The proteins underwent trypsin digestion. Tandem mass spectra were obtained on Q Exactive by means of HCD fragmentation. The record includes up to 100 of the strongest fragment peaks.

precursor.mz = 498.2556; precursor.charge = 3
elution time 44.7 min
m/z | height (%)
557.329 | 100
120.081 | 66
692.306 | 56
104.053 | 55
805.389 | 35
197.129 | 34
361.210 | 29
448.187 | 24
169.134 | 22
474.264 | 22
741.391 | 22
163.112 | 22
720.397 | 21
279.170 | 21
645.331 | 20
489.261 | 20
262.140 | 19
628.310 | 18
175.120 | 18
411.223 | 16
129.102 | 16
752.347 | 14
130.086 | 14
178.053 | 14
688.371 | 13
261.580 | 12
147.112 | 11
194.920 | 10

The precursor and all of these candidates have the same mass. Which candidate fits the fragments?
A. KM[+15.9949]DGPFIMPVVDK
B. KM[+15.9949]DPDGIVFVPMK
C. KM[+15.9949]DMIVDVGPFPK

Candidate A, KM[+15.9949]DGPFIMPVVDK. Matched b and y fragment ions: 9 for A, 1 for B and 1 for C.

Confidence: 0.99
Fragment annotation: 104.053: imm M, 120.081: imm F, 129.102: y1-H2O+, 130.086: y1-NH3+, 147.112: y1+, 169.134: int. PV-CO, 197.129: int. PV, 262.140: y2+, 279.170: y5++, 361.210: y3+, 411.223: int. PVVD, 448.187: b4+, 557.329: y5+, 628.310: b6-CH4SO+, 688.371: y6+, 692.306: b6+, 741.391: b7-CH4SO+, 805.389: b7+